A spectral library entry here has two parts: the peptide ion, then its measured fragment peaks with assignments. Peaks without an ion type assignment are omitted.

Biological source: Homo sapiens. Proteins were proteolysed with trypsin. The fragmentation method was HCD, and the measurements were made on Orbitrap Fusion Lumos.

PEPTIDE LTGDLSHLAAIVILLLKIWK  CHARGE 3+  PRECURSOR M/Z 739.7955
	110.071 / 46 immonium H
	129.102 / 100 y1-18
	147.113 / 33 y1
	159.091 / 37 immonium W
	187.144 / 41 a2
	215.138 / 24 b2
	333.192 / 17 y2
	468.354 / 25 internal LLLK
	490.263 / 17 b10^2
	513.858 / 21 y8^2
	574.367 / 23 y4
	596.338 / 25 b12^2
	687.456 / 42 y5
	702.098 / 20 y19^3
	800.539 / 72 y6
	913.623 / 76 y7
	979.520 / 87 b10
	1002.126 / 17 y18^2
	1002.630 / 33 y18^2 13C
	1026.703 / 55 y8
	1092.603 / 68 b11
	1191.673 / 60 b12
	1304.759 / 22 b13
	1380.928 / 17 y12
Estimated confidence: 99%

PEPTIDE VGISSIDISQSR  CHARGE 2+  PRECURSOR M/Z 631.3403
	101.071 / 9 immonium Q
	129.102 / 9 a2
	157.097 / 7 b2
	175.119 / 20 y1
	240.135 / 4 internal GIS-18
	258.145 / 9 internal GIS
	270.182 / 8 b3
	339.203 / 7 b4-18
	357.214 / 4 b4
	426.236 / 5 b5-18
	477.242 / 25 y4
	590.326 / 26 y5
	622.337 / 4 p-18^2
	622.831 / 6 p-17^2
	705.354 / 58 y6
	818.438 / 27 y7
	905.469 / 49 y8
	974.490 / 5 y9-18
	992.501 / 100 y9
	1105.581 / 4 y10
	1162.607 / 12 y11
Estimated confidence: 99%